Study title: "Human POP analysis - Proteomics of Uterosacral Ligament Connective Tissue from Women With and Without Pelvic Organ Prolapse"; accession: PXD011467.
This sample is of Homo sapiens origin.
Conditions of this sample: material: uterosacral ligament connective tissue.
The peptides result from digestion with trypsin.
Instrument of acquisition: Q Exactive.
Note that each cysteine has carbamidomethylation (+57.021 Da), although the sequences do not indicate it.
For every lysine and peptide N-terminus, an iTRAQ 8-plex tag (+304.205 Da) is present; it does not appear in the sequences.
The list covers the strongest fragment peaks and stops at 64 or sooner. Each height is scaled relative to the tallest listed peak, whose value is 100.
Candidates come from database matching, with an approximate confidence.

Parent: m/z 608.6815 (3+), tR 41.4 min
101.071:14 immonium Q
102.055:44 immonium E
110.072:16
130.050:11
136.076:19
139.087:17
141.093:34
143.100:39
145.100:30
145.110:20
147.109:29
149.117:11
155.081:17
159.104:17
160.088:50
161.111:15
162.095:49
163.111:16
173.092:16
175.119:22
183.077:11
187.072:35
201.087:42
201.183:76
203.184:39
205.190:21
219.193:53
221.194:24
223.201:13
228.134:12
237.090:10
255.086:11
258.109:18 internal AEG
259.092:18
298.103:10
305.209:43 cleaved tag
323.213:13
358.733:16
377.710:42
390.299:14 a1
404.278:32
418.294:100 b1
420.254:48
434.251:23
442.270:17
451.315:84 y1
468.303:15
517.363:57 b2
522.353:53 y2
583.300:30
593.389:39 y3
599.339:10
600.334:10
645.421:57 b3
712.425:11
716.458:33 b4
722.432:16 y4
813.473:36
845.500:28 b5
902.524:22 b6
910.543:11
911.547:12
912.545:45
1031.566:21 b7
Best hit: IVQAEGEAEAAK
Conf.: 99%
Mods: only the fixed ones | Chemical formula: C65[13C]14H134N20[15N]2O26 | Matched intensity: 35% | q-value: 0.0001 | Protein: Prohibitin-2 (PHB2, Q99623) | Location: 225-236 | Species: Homo sapiens | Observed mass: 1823.023 Da | Stretches of unproven order: none